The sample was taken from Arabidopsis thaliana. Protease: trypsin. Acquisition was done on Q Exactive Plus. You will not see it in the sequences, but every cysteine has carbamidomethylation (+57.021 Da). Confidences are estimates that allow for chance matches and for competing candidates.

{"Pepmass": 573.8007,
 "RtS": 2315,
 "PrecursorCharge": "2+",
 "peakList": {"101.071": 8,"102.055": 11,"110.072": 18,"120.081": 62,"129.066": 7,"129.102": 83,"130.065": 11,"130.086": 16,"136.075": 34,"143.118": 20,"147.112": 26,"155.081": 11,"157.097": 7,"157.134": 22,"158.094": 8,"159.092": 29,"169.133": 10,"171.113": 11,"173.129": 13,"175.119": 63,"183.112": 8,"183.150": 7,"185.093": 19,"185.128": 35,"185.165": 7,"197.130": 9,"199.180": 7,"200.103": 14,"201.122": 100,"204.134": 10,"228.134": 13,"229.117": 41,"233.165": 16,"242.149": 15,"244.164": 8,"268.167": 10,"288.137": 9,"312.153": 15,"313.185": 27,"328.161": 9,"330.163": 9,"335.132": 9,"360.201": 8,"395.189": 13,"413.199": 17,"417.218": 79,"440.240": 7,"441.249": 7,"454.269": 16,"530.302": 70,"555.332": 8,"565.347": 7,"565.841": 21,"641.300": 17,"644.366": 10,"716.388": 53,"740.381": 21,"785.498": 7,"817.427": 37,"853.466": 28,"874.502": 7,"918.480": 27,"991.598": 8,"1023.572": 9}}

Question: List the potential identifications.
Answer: DLTTWIGANR
Probability: 99%

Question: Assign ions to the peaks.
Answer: y1 +R = 175.119, y3 +AN = 360.201, y4 +G = 417.218, y5 +I = 530.302, y6 +W = 716.388, y7 +T = 817.427, y8 +T = 918.480, b2 +DL = 229.117, b3 +T = 330.163, y1-NH3 = 158.094, b3-H2O = 312.153, b4-H2O = 413.199, a2 = 201.122, int GA-CO = 101.071, int GA = 129.066, int IG-CO = 143.118, int IG = 171.113, int IGA = 242.149, immonium W = 159.092

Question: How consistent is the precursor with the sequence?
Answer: With a calculated m/z of 573.7987, the error comes to +3.4 ppm.